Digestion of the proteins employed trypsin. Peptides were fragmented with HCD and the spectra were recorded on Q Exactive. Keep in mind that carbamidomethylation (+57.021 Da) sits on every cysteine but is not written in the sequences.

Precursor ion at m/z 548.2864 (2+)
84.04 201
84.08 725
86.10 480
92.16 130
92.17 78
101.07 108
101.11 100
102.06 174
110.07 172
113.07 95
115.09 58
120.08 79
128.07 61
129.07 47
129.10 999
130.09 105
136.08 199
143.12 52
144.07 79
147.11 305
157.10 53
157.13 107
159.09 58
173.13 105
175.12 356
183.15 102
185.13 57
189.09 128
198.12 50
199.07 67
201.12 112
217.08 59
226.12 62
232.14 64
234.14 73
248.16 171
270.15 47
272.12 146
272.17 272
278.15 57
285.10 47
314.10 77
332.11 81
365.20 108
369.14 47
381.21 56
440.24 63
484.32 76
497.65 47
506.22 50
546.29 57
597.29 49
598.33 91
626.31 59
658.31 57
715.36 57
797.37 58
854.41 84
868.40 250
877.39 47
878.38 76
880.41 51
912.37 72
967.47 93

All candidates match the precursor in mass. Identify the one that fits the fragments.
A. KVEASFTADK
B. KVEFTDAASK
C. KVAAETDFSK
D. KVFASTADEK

C. b and y ions matched in the spectrum: 3 for A, 4 for B, 8 for C and 3 for D.

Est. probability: 99%
Peak annotations:
y1	147.11
y2	234.14
y3	381.21
y5	597.29
y7	797.37
y8	868.40
y9	967.47
b7	715.36
y1-H2O	129.10
y1-NH3	130.09
a1	101.11
E-H2O immonium	84.04
K-NH3 immonium	84.08
E immonium	102.06
F immonium	120.08